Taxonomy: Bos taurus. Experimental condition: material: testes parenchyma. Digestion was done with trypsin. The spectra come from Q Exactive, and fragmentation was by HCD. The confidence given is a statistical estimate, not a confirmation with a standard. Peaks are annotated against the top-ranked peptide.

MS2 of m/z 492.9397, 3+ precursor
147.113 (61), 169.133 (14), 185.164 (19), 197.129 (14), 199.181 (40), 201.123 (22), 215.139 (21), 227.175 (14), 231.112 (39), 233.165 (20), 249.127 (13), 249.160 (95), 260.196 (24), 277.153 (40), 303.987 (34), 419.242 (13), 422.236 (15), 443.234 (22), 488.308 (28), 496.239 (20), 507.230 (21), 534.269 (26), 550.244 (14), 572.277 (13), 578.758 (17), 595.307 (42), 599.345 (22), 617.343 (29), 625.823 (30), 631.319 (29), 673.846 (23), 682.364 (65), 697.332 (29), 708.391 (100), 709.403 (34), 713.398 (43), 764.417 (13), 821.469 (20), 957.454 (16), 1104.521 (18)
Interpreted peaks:
y1: 147.113
a2: 199.181
b2: 227.175
y2: 260.196
y4: 488.308
b5: 599.345
y5: 617.343
y10++: 625.823
y11-NH3++: 673.846
y11++: 682.364
b6: 713.398
y6: 764.417
b9: 1104.521
Proposed peptides:
1. IIRSENFEDLLK - very high
Modified residues: none; Chemical formula: C66H109N17O21; Calculated mass: 1475.7984 Da; Intensity explained: 35%; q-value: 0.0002